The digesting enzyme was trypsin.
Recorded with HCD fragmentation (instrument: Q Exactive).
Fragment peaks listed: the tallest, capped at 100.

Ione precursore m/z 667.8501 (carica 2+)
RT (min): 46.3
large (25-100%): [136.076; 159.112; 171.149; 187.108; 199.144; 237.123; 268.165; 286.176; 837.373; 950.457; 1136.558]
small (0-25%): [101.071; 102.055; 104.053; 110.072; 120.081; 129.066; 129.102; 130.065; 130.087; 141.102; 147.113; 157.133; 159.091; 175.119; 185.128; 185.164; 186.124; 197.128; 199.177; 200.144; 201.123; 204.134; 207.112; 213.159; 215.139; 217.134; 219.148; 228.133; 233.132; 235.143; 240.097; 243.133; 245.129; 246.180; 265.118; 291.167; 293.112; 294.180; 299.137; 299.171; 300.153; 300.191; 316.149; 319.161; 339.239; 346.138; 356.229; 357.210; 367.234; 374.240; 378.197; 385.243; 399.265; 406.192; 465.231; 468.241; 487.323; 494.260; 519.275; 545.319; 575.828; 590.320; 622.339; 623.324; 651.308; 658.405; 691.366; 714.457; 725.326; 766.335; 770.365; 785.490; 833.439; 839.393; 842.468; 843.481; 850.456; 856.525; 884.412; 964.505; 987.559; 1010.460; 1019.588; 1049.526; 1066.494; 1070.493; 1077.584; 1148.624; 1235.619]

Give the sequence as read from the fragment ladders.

At charge 2+, a precursor m/z of 667.8501 gives a neutral mass of 1333.686 Da.

y ladder, read from the C-terminal end, beginning with water plus a proton (19.018):
y1 147.113: +128.095 = K
y2 204.134: +57.021 = G
y3 291.167: +87.033 = S
y4 378.197: +87.030 = S
y5 465.231: +87.034 = S
y6 651.308: +186.077 = W
y7 766.335: +115.027 = D
y8 837.373: +71.038 = A
y9 950.457: +113.084 = L/I
y10 1049.526: +99.069 = V
y11 1136.558: +87.032 = S
y12 1235.619: +99.061 = V
MH+ exceeds the last y ion by 99.07, corresponding to V

b ladder from the N-terminus, baseline proton = 1.007:
b2 199.144: +198.137 = a mass that would fit V + V
b3 286.176: +87.032 = S
b4 385.243: +99.067 = V

VVSVLADWSSSGK, calculated mass 1333.688 Da, is the peptide that was matched. Caveat: nothing in these steps tells L from I.

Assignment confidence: 99%
Peak assignments: y1-H2O = 129.10, y1-NH3 = 130.09, y1 = 147.11, internal LA-CO = 157.13, immonium W = 159.09, a2 = 171.15, internal LA = 185.13, internal VL-CO = 185.16, y2-H2O = 186.12, y2-NH3 = 187.11, b2 = 199.14, y2 = 204.13, internal VL = 213.16, b3-H2O = 268.17, b3 = 286.18, y3 = 291.17, internal LAD = 300.15, internal SVL = 300.19, b4-H2O = 367.23, y4 = 378.20, b4 = 385.24, y5 = 465.23, y6 = 651.31, y7 = 766.34, y8 = 837.37, y9 = 950.46, y10 = 1049.53, y11 = 1136.56, y12 = 1235.62